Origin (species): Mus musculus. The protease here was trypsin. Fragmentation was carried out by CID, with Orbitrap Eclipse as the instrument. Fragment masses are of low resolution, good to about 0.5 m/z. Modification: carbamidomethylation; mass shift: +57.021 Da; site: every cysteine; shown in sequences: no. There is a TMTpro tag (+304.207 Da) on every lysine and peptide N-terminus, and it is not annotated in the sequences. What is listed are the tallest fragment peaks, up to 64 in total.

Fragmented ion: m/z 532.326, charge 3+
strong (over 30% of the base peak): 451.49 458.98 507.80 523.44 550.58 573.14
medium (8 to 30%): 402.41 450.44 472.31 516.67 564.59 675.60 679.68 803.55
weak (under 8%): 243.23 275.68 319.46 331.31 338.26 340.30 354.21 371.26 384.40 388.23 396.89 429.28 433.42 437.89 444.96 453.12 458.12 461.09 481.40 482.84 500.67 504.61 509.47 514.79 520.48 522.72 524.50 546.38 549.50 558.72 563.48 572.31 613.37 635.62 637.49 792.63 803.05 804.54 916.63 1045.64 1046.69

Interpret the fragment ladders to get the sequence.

Precursor record: m/z 532.326 | charge 3+ | neutral mass 1593.956 Da.

y-ion series, C-terminus onward, starting at 19.018 (water plus a proton):
y1 451.49: +432.47 = K(+304.21)
y2 550.58: +99.09 = V
y3 679.68: +129.10 = E
y4 792.63: +112.95 = L/I
Last y ion to MH+: 802.33 = a gap, left open

Take a proton (1.007) as the start and read the b series from the N-terminus:
b2 546.38: +545.37 = possibly L/I + Q, after taking off the terminal +304.21
b3 675.60: +129.22 = E
b4 803.55: +127.95 = Q
b5 916.63: +113.08 = L/I
b6 1045.64: +129.01 = E
The whole peptide (MH+ - H2O) lies 531.31 above the last b ion, matching possibly K(+304.21) + V

Reading, N- to C-terminus: [545.37]EQLEVK (unresolved stretches are given as masses). Leu and Ile weigh the same, so both are written L.

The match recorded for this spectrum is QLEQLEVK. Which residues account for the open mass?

545.37: [TMTpro]-QL, 545.350 by calculation
The whole peptide comes to 1593.959 Da, against 1593.956 measured.

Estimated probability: 99%
Fragment ions: 451.49 -> y(1) | 550.58 -> y(2) | 679.68 -> y(3) | 792.63 -> y(4) | 396.89 -> y(4)++ | 461.09 -> y(5)++ | 546.38 -> b(2) | 675.60 -> b(3) | 803.55 -> b(4) | 402.41 -> b(4)++ | 916.63 -> b(5) | 458.98 -> b(5)++ | 1045.64 -> b(6) | 523.44 -> b(6)++ | 573.14 -> b(7)++ | 516.67 -> y(6)-H2O++ | 804.54 -> b(4) 13C | 1046.69 -> b(6) 13C